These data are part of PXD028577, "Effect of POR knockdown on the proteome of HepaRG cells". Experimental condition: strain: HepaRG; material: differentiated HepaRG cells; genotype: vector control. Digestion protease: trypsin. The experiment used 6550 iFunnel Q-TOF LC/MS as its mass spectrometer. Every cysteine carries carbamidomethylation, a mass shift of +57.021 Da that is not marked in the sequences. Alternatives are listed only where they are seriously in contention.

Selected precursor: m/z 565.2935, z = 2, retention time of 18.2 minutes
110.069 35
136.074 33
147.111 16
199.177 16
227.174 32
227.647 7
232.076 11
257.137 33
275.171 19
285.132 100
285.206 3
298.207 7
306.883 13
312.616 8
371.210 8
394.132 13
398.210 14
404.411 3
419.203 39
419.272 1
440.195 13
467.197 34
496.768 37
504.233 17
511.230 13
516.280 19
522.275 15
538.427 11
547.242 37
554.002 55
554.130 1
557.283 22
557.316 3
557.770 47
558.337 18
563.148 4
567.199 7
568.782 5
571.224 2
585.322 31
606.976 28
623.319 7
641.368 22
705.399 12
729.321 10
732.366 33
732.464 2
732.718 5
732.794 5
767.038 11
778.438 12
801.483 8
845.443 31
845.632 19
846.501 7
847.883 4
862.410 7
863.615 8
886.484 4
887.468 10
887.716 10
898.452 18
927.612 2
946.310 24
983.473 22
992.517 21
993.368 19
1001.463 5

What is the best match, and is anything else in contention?
HFIPQMTAGK
Conf.: 0.99

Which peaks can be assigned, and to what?
immonium H = 110.07, y(1) = 147.11, a(2) = 257.14, y(3) = 275.17, b(2) = 285.13, b(3) = 398.21, b(7)-H2O²⁺ = 419.20, y(9)²⁺ = 496.77, b(5) = 623.32, y(7) = 732.37, y(8) = 845.44, b(9) = 983.47, y(9) = 992.52

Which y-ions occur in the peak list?
y1, y3, y7, y8 and y9.

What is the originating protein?
Long-chain specific acyl-CoA dehydrogenase, mitochondrial (ACADL, P28330), residues 156 to 165.

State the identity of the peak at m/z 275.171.
m/z 275.171 is labelled y(3), which refers to the last 3 residues (AGK), charge 1+.

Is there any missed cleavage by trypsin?
No.